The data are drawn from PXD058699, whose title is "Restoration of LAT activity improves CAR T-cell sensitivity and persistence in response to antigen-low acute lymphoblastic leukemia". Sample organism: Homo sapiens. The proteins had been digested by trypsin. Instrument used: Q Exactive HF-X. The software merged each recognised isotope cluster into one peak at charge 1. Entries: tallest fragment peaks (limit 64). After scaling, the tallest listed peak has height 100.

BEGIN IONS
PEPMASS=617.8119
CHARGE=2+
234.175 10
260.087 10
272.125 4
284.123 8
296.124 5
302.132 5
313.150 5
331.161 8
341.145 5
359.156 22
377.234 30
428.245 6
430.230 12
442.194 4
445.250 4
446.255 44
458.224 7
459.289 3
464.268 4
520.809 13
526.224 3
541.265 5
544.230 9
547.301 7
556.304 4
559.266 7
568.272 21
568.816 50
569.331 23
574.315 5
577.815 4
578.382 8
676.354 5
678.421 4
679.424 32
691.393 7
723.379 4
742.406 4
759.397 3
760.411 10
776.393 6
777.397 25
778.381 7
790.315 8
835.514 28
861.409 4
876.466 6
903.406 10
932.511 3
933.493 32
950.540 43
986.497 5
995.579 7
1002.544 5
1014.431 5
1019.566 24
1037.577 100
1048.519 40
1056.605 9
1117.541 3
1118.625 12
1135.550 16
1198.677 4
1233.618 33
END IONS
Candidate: VSDGVTK(+4.03)S(+79.97)PEK(+4.03)
Confidence in the match: 0.99
Other contenders: none in contention
Modified residues: a SILAC label on K7, phosphorylation on S8 and a SILAC label on K11
Formula: C48H76[2H]8N13O22P
Theoretical neutral mass: 1233.6094 Da
Backbone bonds with an ion: 8 of 10
Protein match: Microtubule-associated protein 2 (MAP2, P11137)
Species: Homo sapiens
Order not shown by the fragments: P9-K11
Assigned peaks:
1037.577	y10-H3PO4
568.816	parent-H3PO4++
446.255	y4-H3PO4
950.540	y9-H3PO4
1048.519	y9
679.424	y6-H3PO4
933.493	y8
377.234	y3
835.514	y8-H3PO4
777.397	y6
359.156	b4
568.272	y10++
1135.550	y10
430.230	y7-NH3++
234.175	internal TK(+4.03)
760.411	b8-H3PO4
260.087	internal SDG
544.230	y4
284.123	b3-H2O
331.161	a4
578.382	y5-H3PO4
458.224	b5
691.393	b7
559.266	b6
876.466	y7
541.265	b6-H2O
302.132	b3
676.354	y5
341.145	b4-H2O
986.497	b10-H3PO4
272.125	internal DGV
1117.541	y10-H2O
526.224	y4-H2O
759.397	y6-H2O